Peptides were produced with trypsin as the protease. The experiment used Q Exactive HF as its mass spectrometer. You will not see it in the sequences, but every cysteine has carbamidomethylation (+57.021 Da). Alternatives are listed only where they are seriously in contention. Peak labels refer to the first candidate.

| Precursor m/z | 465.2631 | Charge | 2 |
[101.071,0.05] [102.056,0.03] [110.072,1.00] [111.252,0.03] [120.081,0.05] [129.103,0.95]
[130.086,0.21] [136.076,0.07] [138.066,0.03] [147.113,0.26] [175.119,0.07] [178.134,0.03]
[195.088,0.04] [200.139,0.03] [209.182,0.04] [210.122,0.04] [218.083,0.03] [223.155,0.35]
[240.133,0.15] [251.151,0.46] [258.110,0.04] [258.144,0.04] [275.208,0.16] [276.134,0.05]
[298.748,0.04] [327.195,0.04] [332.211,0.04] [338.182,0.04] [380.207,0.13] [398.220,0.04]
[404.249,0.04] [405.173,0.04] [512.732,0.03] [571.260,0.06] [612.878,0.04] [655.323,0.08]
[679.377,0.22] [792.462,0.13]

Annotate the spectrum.
immonium Q = 101.071; immonium E = 102.056; immonium H = 110.072; immonium F = 120.081; y1-H2O = 129.103; y1-NH3 = 130.086; y1 = 147.113; a2 = 223.155; b2 = 251.151; internal QE = 258.110; y4-NH3(2+) = 258.144; y2 = 275.208; internal FQ = 276.134; b3-H2O = 380.207; b3 = 398.220; y3 = 404.249; b5 = 655.323; y5 = 679.377; y6 = 792.462

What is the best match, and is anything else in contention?
HLFQEKK
Match confidence: very strong, 99%